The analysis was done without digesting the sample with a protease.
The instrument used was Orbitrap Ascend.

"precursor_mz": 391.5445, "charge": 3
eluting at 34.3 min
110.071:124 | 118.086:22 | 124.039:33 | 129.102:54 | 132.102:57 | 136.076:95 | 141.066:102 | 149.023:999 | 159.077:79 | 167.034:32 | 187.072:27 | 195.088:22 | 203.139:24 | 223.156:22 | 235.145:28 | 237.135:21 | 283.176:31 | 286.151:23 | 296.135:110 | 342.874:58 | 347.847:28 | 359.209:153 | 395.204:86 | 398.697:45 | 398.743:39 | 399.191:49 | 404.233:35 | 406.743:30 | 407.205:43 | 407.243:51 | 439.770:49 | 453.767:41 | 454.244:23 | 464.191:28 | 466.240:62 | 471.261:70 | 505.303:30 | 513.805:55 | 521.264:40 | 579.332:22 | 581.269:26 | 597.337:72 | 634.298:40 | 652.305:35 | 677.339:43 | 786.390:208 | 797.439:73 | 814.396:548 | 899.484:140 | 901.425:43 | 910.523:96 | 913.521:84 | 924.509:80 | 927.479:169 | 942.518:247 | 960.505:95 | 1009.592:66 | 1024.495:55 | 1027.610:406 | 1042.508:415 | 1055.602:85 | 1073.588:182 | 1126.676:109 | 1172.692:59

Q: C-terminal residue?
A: Leucine or isoleucine (L/I)

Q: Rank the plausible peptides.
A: RYKNDHINL (very high)

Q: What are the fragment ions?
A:
y1 132.102
b5 677.339
b6 814.396
b7 927.479
b8 2+ 521.264
b6-H2O 2+ 398.697
b6-NH3 2+ 399.191
b8-NH3 1024.495
a7 899.484
H immonium 110.071
Y immonium 136.076

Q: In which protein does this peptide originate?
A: Uncharacterized protein KIAA2013 (KIAA2013, Q8IYS2), residues 487 to 495.

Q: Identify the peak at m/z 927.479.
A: The peak at m/z 927.479 is the ion b7, which here means the first 7 residues (RYKNDHI), charge 1+.

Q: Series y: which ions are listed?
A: y1.

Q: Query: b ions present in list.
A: b5, b6, b7 and b8.